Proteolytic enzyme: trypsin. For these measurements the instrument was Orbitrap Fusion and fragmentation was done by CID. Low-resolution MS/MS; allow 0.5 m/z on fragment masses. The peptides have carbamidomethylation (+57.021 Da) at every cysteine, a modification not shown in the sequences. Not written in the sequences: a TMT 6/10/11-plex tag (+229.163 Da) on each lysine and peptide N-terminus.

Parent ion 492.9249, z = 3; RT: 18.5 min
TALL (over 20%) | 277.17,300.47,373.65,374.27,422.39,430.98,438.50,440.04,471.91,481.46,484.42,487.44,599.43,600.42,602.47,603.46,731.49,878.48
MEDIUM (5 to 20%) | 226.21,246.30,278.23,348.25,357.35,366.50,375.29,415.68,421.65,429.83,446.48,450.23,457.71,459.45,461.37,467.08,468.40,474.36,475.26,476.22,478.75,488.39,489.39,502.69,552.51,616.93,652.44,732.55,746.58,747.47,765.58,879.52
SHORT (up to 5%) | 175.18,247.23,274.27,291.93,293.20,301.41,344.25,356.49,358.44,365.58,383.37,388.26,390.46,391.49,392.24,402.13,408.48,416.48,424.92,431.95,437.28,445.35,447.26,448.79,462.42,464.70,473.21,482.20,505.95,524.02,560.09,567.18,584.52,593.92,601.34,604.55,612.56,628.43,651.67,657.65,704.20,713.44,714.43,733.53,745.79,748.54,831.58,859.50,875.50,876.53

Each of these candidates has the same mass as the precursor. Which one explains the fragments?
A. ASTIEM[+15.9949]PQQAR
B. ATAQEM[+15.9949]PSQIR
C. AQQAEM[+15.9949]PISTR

A, i.e. ASTIEM[+15.9949]PQQAR. Looking at matched b and y ions, we get 16 for A, 13 for B and 5 for C.

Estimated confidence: 99%
What each peak is:
y1	175.18
y2	246.30
y5++	300.47
y6++	373.65
y3	374.27
b2	388.26
b6-H2O++	430.98
y7++	438.50
b6++	440.04
a3	461.37
y4-H2O	484.42
b3	489.39
b8++	552.51
y5	599.43
b4	602.47
b4 isotope	603.46
b5	731.49
y6	746.58
y7	875.50
y7 isotope	876.53
b6	878.48